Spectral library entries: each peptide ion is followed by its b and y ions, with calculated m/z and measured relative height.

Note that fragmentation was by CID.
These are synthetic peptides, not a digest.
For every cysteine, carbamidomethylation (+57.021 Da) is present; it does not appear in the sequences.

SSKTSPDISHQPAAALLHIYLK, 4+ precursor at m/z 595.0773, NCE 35
mz = 175.071, height = 1.0, ann = b(2)
mz = 212.134, height = 2.0, ann = y(3)^2
mz = 225.139, height = 3.0, ann = y(5)^3
mz = 246.127, height = 2.0, ann = b(5)^2
mz = 260.197, height = 6.0, ann = y(2)
mz = 262.834, height = 2.0, ann = y(6)^3
mz = 294.653, height = 3.0, ann = b(6)^2
mz = 300.529, height = 2.0, ann = y(7)^3
mz = 303.166, height = 8.0, ann = b(3)
mz = 324.208, height = 2.0, ann = y(8)^3
mz = 337.205, height = 15.0, ann = y(5)^2
mz = 347.505, height = 1.0, ann = b(10)^3
mz = 347.887, height = 3.0, ann = y(9)^3
mz = 352.167, height = 3.0, ann = b(7)^2
mz = 371.566, height = 2.0, ann = y(10)^3
mz = 390.191, height = 3.0, ann = b(11)^3
mz = 393.747, height = 19.0, ann = y(6)^2
mz = 404.214, height = 10.0, ann = b(4)
mz = 408.709, height = 5.0, ann = b(8)^2
mz = 422.542, height = 5.0, ann = b(12)^3
mz = 423.260, height = 14.0, ann = y(3)
mz = 446.603, height = 8.0, ann = y(12)^3
mz = 450.289, height = 10.0, ann = y(7)^2
mz = 452.225, height = 6.0, ann = b(9)^2
mz = 469.900, height = 8.0, ann = b(14)^3
mz = 485.808, height = 12.0, ann = y(8)^2
mz = 491.246, height = 7.0, ann = b(5)
mz = 492.289, height = 39.0, ann = y(13)^3
mz = 493.579, height = 4.0, ann = b(15)^3
mz = 520.754, height = 13.0, ann = b(10)^2
mz = 521.326, height = 36.0, ann = y(9)^2
mz = 531.274, height = 16.0, ann = b(16)^3
mz = 536.344, height = 31.0, ann = y(4)
mz = 556.845, height = 16.0, ann = y(10)^2
mz = 558.995, height = 100.0, ann = y(15)^3
mz = 568.969, height = 18.0, ann = b(17)^3
mz = 584.783, height = 72.0, ann = b(11)^2
mz = 588.299, height = 21.0, ann = b(6)
mz = 605.371, height = 27.0, ann = y(11)^2
mz = 614.655, height = 37.0, ann = b(18)^3
mz = 629.688, height = 55.0, ann = y(17)^3
mz = 633.310, height = 6.0, ann = b(12)^2
mz = 652.350, height = 29.0, ann = b(19)^3
mz = 658.698, height = 35.0, ann = y(18)^3
mz = 668.828, height = 15.0, ann = b(13)^2
mz = 669.401, height = 24.0, ann = y(12)^2
mz = 673.403, height = 63.0, ann = y(5)
mz = 692.381, height = 62.0, ann = y(19)^3
mz = 703.326, height = 36.0, ann = b(7)
mz = 704.347, height = 49.0, ann = b(14)^2
mz = 706.704, height = 43.0, ann = b(20)^3
mz = 735.079, height = 33.0, ann = y(20)^3
mz = 737.930, height = 19.0, ann = y(13)^2
mz = 739.865, height = 78.0, ann = b(15)^2
mz = 744.399, height = 52.0, ann = b(21)^3
mz = 764.090, height = 11.0, ann = y(21)^3
mz = 781.446, height = 22.0, ann = y(14)^2
mz = 786.487, height = 70.0, ann = y(6)
mz = 796.407, height = 62.0, ann = b(16)^2
mz = 816.410, height = 15.0, ann = b(8)
mz = 837.988, height = 7.0, ann = y(15)^2
mz = 852.949, height = 32.0, ann = b(17)^2
mz = 895.502, height = 7.0, ann = y(16)^2
mz = 899.571, height = 14.0, ann = y(7)
mz = 903.442, height = 7.0, ann = b(9)
mz = 921.479, height = 3.0, ann = b(18)^2
mz = 944.028, height = 18.0, ann = y(17)^2
mz = 970.608, height = 7.0, ann = y(8)
mz = 978.021, height = 4.0, ann = b(19)^2
mz = 987.544, height = 3.0, ann = y(18)^2
mz = 1038.068, height = 3.0, ann = y(19)^2
mz = 1040.501, height = 5.0, ann = b(10)
mz = 1041.646, height = 10.0, ann = y(9)
mz = 1059.553, height = 2.0, ann = b(20)^2
mz = 1102.115, height = 1.0, ann = y(20)^2
mz = 1112.683, height = 2.0, ann = y(10)
mz = 1168.559, height = 2.0, ann = b(11)
mz = 1209.735, height = 7.0, ann = y(11)

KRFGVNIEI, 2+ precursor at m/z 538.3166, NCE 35
mz = 261.145, height = 4.0, ann = y(2)
mz = 285.203, height = 5.0, ann = b(2)
mz = 351.706, height = 4.0, ann = b(6)^2
mz = 374.229, height = 2.0, ann = y(3)
mz = 408.248, height = 18.0, ann = b(7)^2
mz = 432.272, height = 3.0, ann = b(3)
mz = 472.769, height = 100.0, ann = b(8)^2
mz = 488.271, height = 2.0, ann = y(4)
mz = 489.293, height = 2.0, ann = b(4)
mz = 588.362, height = 13.0, ann = b(5)
mz = 702.405, height = 14.0, ann = b(6)
mz = 791.430, height = 3.0, ann = y(7)
mz = 815.489, height = 40.0, ann = b(7)
mz = 944.531, height = 7.0, ann = b(8)
mz = 947.531, height = 4.0, ann = y(8)

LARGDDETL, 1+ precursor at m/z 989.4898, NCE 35
mz = 341.230, height = 8.0, ann = b(3)
mz = 398.251, height = 2.0, ann = b(4)
mz = 513.278, height = 43.0, ann = b(5)
mz = 628.305, height = 100.0, ann = b(6)
mz = 757.348, height = 25.0, ann = b(7)
mz = 805.369, height = 6.0, ann = y(7)
mz = 858.395, height = 12.0, ann = b(8)
mz = 876.406, height = 53.0, ann = y(8)

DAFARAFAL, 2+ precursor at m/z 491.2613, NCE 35
mz = 187.071, height = 6.0, ann = b(2)
mz = 203.139, height = 25.0, ann = y(2)
mz = 289.176, height = 7.0, ann = y(5)^2
mz = 334.140, height = 6.0, ann = b(3)
mz = 350.207, height = 9.0, ann = y(3)
mz = 390.195, height = 11.0, ann = b(7)^2
mz = 398.229, height = 40.0, ann = y(7)^2
mz = 405.177, height = 10.0, ann = b(4)
mz = 421.245, height = 7.0, ann = y(4)
mz = 425.714, height = 100.0, ann = b(8)^2
mz = 433.748, height = 12.0, ann = y(8)^2
mz = 561.278, height = 11.0, ann = b(5)
mz = 577.346, height = 16.0, ann = y(5)
mz = 632.315, height = 13.0, ann = b(6)
mz = 648.383, height = 22.0, ann = y(6)
mz = 779.383, height = 68.0, ann = b(7)
mz = 795.451, height = 26.0, ann = y(7)
mz = 850.421, height = 58.0, ann = b(8)
mz = 866.488, height = 2.0, ann = y(8)

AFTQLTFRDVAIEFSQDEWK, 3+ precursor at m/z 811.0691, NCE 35
mz = 333.192, height = 10.3, ann = y(2)
mz = 462.235, height = 10.3, ann = y(3)
mz = 470.214, height = 3.4, ann = y(7)^2
mz = 561.303, height = 6.9, ann = b(5)
mz = 577.262, height = 24.1, ann = y(4)
mz = 590.311, height = 17.2, ann = b(10)^2
mz = 591.277, height = 13.8, ann = y(9)^2
mz = 625.830, height = 41.4, ann = b(11)^2
mz = 626.796, height = 10.3, ann = y(10)^2
mz = 662.351, height = 6.9, ann = b(6)
mz = 676.330, height = 62.1, ann = y(11)^2
mz = 682.372, height = 51.7, ann = b(12)^2
mz = 705.320, height = 37.9, ann = y(5)
mz = 733.844, height = 6.9, ann = y(12)^2
mz = 746.893, height = 79.3, ann = b(13)^2
mz = 792.352, height = 100.0, ann = y(6)
mz = 820.428, height = 3.4, ann = b(14)^2
mz = 863.944, height = 17.2, ann = b(15)^2
mz = 885.428, height = 3.4, ann = y(14)^2
mz = 927.973, height = 20.7, ann = b(16)^2
mz = 935.952, height = 10.3, ann = y(15)^2
mz = 939.421, height = 68.9, ann = y(7)
mz = 965.520, height = 6.9, ann = b(8)
mz = 985.486, height = 13.8, ann = b(17)^2
mz = 992.494, height = 6.9, ann = y(16)^2
mz = 1050.008, height = 51.7, ann = b(18)^2
mz = 1068.463, height = 37.9, ann = y(8)
mz = 1080.547, height = 10.3, ann = b(9)
mz = 1107.047, height = 3.4, ann = y(18)^2
mz = 1143.047, height = 44.8, ann = b(19)^2
mz = 1179.616, height = 13.8, ann = b(10)
mz = 1180.582, height = 17.2, ann = y(19)^2
mz = 1181.547, height = 13.8, ann = y(9)
mz = 1250.653, height = 17.2, ann = b(11)
mz = 1252.584, height = 17.2, ann = y(10)
mz = 1363.737, height = 13.8, ann = b(12)
mz = 1492.779, height = 3.4, ann = b(13)